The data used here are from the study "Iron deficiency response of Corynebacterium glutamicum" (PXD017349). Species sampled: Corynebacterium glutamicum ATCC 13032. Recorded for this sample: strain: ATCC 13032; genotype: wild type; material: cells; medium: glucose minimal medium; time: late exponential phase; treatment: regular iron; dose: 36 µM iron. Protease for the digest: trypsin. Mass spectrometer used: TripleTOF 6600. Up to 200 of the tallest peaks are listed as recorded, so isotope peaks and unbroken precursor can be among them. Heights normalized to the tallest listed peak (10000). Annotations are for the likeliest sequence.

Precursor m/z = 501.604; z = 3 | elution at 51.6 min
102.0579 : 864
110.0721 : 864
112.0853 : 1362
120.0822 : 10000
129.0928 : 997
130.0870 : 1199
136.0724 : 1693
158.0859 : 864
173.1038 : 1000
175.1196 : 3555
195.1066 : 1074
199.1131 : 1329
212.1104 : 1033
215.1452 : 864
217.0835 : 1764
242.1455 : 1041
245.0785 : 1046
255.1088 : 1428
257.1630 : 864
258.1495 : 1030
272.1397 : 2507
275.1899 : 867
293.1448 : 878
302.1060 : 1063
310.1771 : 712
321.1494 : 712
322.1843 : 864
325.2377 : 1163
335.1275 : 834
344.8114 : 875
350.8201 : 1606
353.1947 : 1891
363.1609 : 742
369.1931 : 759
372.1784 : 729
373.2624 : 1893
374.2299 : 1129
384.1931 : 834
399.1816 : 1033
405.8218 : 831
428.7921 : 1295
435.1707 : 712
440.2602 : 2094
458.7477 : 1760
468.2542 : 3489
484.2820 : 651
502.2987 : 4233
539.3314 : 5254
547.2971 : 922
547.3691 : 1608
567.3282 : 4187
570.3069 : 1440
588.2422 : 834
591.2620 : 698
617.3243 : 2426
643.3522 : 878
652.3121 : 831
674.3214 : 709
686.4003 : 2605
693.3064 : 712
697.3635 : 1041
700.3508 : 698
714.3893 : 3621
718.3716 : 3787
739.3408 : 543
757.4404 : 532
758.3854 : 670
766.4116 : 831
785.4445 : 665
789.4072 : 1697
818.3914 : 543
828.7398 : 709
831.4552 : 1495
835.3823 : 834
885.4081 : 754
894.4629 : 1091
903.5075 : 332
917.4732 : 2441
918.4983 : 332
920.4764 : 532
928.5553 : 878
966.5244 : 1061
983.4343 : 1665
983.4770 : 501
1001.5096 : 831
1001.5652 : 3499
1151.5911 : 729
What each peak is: 175.12 (y1 +R); 373.26 (y3 +VV); 617.32 (y5 +DE); 718.37 (y6 +T); 789.41 (y7 +A); 272.14 (b2 +DR); 369.19 (b3 +P); 468.25 (b4 +V); 567.33 (b5 +V); 714.39 (b6 +F); 785.44 (b7 +A); 1001.51 (b9 +TD); 257.16 (y2-NH3); 484.28 (y4-H2O); 700.35 (y6-H2O); 255.11 (b2-NH3); 697.36 (b6-NH3); 983.48 (b9-H2O); 440.26 (a4); 539.33 (a5); 686.40 (a6); 757.44 (a7); 120.08 (imm(F))
Hits: {"DRPVVFATDEVVR": "99%"}
Matched intensity: 44%
Backbone bonds with an ion: 10 of 12
Protein match: 3-oxoacyl-(Acyl-carrier-protein) synthase (Cgl2495, Q8NMS0)